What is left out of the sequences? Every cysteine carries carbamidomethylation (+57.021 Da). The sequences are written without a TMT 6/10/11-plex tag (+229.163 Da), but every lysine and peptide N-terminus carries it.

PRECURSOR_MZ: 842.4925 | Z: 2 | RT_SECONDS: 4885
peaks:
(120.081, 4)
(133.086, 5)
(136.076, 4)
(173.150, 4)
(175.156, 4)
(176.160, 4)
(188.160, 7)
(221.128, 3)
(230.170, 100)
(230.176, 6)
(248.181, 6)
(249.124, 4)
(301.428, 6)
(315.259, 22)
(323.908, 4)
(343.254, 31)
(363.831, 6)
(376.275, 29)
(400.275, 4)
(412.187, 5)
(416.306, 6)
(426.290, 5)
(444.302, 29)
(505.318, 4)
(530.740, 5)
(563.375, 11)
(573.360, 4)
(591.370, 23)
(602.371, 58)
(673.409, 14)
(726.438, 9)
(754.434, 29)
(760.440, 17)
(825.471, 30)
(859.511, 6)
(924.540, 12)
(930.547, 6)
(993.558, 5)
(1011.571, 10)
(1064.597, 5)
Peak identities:
F immonium: 120.081
Y immonium: 136.076
internal TF-CO: 221.128
tag ion: 230.170
internal TF: 249.124
a1: 315.259
b1: 343.254
y1: 376.275
internal TFY: 412.187
a2: 416.306
b2-H2O: 426.290
b2: 444.302
y2: 505.318
a3: 563.375
b3-H2O: 573.360
b3: 591.370
y3: 602.371
y4: 673.409
a4: 726.438
b4: 754.434
y5: 760.440
b5: 825.471
y6: 859.511
b6: 924.540
y7: 930.547
b7-H2O: 993.558
b7: 1011.571
b8-H2O: 1064.597
Proposed peptides:
#1 LTFYAVSAPEK 0.99
Mods: only the fixed ones
Formula: C74[13C]8H128N14[15N]2O21
Calculated mass: 1682.9649 Da
Error: +3.3 ppm
Share of listed intensity explained: 89%
Organism: Mus musculus
Observed mass: 1682.970 Da
Order not fixed by the main ion series: none

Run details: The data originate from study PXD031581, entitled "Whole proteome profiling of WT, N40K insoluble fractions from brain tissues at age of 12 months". The biological source of the sample is Mus musculus. Conditions of this sample: run type: fraction series; material: hippocampus; time: 12 months of age; extract: RIPA-insoluble fraction (8 M urea, 2% SDS); tmt mix: wild type and N40K transgenic; fraction: 30. Proteolysis: trypsin. Recorded with HCD fragmentation (instrument: Q Exactive HF).